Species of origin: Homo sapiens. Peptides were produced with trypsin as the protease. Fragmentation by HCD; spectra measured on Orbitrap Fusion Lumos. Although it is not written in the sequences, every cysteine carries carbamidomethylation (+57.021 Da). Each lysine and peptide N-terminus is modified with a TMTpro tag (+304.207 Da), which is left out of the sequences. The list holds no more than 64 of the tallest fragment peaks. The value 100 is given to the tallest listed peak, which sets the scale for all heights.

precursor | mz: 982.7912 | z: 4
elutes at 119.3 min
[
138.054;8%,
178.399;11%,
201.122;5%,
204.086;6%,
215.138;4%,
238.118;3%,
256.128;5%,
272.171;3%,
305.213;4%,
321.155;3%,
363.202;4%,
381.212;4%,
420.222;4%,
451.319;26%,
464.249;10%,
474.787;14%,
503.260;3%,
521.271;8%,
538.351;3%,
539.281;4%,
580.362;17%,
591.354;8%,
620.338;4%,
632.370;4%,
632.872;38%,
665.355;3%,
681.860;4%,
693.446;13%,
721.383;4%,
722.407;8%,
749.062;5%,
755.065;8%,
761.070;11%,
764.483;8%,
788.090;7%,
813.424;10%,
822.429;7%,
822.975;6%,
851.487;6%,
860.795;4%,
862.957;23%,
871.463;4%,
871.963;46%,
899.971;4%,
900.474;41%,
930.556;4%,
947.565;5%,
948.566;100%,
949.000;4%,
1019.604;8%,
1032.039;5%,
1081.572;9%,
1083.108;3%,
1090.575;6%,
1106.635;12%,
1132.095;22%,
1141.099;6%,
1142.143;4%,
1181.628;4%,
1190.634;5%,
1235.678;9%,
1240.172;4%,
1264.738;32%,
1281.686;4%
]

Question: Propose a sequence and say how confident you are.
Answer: DSELKT[Phospho]PPSVGPPSVTVVTLESAPSALEK - strong / DS[Phospho]ELKTPPSVGPPSVTVVTLESAPSALEK - very weak

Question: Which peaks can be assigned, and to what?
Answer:
mz,ion
451.319,y1+
580.362,y2+
693.446,y3+
764.483,y4+
948.566,y6+
474.787,y6++
1019.604,y7+
1106.635,y8+
1235.678,y9+
591.354,b5++
681.860,b6++
822.429,b9++
871.963,b10++
900.474,b11++
949.000,b12++
1090.575,b15++
1141.099,b16++
1190.634,b17++
1240.172,b18++
930.556,y6-H2O+
1264.738,b6-H3PO4+
632.872,b6-H3PO4++
721.383,b7-H2O++
813.424,b9-H2O++
822.975,b10-H3PO4++
862.957,b10-H2O++
851.487,b11-H3PO4++
1032.039,b14-H2O++
1081.572,b15-H2O++
1132.095,b16-H2O++
1181.628,b17-H2O++
1281.686,b19-H2O++
201.122,int VT
215.138,int TL
238.118,int SAP-H2O
256.128,int SAP
381.212,int PPSV
305.213,whole tag